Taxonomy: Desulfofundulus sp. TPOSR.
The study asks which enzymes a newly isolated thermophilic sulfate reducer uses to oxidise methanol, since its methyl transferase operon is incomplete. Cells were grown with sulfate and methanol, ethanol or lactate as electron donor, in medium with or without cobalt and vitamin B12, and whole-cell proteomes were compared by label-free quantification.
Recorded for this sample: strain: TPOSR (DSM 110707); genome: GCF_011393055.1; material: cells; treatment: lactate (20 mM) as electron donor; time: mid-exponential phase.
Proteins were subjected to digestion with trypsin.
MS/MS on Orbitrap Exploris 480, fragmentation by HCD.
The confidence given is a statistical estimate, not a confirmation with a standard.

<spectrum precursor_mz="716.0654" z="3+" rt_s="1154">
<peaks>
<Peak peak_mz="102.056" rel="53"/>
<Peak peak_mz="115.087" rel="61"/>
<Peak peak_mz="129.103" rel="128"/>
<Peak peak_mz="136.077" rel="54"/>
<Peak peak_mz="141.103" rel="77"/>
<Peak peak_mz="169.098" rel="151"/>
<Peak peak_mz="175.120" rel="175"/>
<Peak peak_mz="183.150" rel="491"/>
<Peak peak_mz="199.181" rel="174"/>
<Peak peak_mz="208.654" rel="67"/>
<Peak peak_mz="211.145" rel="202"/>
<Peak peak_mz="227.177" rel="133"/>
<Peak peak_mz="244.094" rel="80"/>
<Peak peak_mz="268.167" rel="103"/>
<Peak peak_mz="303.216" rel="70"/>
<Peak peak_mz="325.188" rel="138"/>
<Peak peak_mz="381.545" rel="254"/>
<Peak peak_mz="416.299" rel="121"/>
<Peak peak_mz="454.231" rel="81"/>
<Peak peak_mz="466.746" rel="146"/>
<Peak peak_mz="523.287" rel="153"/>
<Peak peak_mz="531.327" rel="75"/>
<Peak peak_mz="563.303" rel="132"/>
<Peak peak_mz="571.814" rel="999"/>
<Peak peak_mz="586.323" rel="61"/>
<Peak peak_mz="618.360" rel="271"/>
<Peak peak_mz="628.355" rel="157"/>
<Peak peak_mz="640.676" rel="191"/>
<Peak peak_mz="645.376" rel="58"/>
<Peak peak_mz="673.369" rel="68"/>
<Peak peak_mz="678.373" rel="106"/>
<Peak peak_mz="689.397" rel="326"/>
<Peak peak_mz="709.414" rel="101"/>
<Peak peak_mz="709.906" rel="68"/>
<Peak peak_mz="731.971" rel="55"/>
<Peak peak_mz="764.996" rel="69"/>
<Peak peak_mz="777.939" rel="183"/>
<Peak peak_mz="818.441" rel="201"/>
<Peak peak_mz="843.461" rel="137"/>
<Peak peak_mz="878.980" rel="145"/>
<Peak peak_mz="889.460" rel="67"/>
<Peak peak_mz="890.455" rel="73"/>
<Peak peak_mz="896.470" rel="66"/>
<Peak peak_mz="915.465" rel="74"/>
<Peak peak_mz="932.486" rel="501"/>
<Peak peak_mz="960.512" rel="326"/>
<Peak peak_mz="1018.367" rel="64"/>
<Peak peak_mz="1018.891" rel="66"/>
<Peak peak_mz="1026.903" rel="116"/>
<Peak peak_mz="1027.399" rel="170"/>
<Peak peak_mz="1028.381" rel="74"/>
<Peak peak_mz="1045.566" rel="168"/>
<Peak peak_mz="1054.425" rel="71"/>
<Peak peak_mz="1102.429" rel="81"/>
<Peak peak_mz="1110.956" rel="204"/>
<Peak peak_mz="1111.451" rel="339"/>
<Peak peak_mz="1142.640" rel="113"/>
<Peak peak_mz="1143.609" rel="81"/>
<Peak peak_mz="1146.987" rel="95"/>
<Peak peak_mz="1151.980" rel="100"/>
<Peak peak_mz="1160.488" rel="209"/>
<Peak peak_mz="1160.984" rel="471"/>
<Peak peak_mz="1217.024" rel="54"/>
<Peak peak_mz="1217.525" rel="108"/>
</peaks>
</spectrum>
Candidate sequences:
- ILYAMHQLGLTPDRPHRK (90%)
Modified residues: none
Monoisotopic mass: 2145.1629 Da
Bond coverage: 8 of 17
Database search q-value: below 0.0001
Protein: DNA gyrase subunit A (gyrA, A0A1M6D0Y0)
Precursor neutral mass: 2145.174 Da
Stretches of unproven order: L8-H16, R17-K18
What each peak is: 129.103 [y1-H2O], 136.077 [imm(Y)], 199.181 [a2], 227.177 [b2], 303.216 [y2], 586.323 [y15+++], 640.676 [y16+++], 645.376 [y11++], 678.373 [y17+++], 709.414 [y12++], 777.939 [y13++], 843.461 [y14++], 878.980 [y15++], 960.512 [y16++]